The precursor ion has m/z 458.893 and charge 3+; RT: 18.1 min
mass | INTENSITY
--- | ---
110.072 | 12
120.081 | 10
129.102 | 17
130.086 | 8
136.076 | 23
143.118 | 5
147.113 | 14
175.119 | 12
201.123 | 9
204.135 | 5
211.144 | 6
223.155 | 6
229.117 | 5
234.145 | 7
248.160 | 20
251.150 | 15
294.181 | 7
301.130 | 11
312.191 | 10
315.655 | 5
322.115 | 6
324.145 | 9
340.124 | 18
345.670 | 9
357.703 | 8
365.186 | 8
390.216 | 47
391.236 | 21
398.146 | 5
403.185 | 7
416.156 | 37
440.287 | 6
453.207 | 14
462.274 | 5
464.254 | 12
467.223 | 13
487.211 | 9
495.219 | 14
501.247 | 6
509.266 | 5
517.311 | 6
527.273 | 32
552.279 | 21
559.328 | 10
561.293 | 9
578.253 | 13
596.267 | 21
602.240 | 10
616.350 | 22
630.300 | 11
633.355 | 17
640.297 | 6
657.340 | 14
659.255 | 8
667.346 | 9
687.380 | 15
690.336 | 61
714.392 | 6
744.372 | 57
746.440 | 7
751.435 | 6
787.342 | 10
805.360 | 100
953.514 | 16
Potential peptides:
- HLEDTYGPAPFK: near certain, 99%
PTMs: none
Elemental formula: C64H91N15O19
Calculated monoisotopic mass: 1373.6616 Da
Share of listed intensity explained: 29%
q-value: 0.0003
Source protein: Uncharacterized protein (PPAR00522_LOCUS2278, A0A7S0UR26)
Location: 211-222
Order not fixed by the main ion series: H1-L2, E3-D4
Fragment assignments: immonium H 110.072 | immonium F 120.081 | y1-H2O 129.102 | y1-NH3 130.086 | immonium Y 136.076 | y1 147.113 | a2 223.155 | b2 251.150 | y2 294.181 | y7++ 390.216 | y3 391.236 | y4 462.274 | a4 467.223 | b4 495.219 | y5 559.328 | b5-H2O 578.253 | b5 596.267 | y6 616.350

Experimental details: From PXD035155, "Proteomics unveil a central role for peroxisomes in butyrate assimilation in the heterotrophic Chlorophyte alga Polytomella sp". Source species: Polytomella sp. SAG 198.80. The digestion used trypsin. For these measurements the instrument was Q Exactive HF.